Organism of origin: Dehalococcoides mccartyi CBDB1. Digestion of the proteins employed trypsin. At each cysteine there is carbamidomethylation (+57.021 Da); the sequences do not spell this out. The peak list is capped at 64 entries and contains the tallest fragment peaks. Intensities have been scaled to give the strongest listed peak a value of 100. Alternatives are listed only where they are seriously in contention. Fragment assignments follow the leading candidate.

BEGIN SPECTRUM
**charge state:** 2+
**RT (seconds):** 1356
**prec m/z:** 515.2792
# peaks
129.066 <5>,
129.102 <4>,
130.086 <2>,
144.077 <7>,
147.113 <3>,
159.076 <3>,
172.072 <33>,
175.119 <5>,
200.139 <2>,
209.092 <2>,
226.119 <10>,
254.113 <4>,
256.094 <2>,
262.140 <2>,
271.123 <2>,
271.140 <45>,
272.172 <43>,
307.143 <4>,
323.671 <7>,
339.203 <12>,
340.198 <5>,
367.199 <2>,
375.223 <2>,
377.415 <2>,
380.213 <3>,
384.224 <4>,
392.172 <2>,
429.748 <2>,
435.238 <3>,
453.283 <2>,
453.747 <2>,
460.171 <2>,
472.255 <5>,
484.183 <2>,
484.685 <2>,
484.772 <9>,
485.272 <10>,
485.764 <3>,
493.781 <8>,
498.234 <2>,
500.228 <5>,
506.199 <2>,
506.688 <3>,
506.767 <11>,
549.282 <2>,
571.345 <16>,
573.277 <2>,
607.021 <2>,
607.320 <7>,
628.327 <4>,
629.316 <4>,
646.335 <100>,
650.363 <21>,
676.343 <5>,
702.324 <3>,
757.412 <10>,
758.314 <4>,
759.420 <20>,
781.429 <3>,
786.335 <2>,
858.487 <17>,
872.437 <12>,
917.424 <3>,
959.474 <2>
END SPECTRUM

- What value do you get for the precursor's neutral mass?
  Neutral mass: 1028.544 Da; formula: (m/z − 1.00728) × 2.

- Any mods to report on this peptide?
  Modified: yes (carbamylation on the N-terminus).

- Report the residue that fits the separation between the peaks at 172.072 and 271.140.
  The gap comes to 99.068. The residue that fits is valine (V), residue mass 99.068.

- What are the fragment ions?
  [(147.11, "y(1)"), (307.14, "y(2)"), (435.24, "y(3)"), (549.28, "y(4)"), (646.34, "y(5)"), (323.67, "y(5)(2+)"), (759.42, "y(6)"), (380.21, "y(6)(2+)"), (858.49, "y(7)"), (429.75, "y(7)(2+)"), (172.07, "b(1)"), (271.14, "b(2)"), (384.22, "b(3)"), (129.10, "y(1)-H2O"), (130.09, "y(1)-NH3"), (254.11, "b(2)-NH3"), (367.20, "b(3)-NH3"), (144.08, "a(1)"), (506.77, "precursor-NH3(2+)"), (340.20, "internal PNK"), (453.28, "internal IPNK"), (500.23, "internal PNKC")]

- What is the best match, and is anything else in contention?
  [Carbamyl]-QVIPNKCK - probable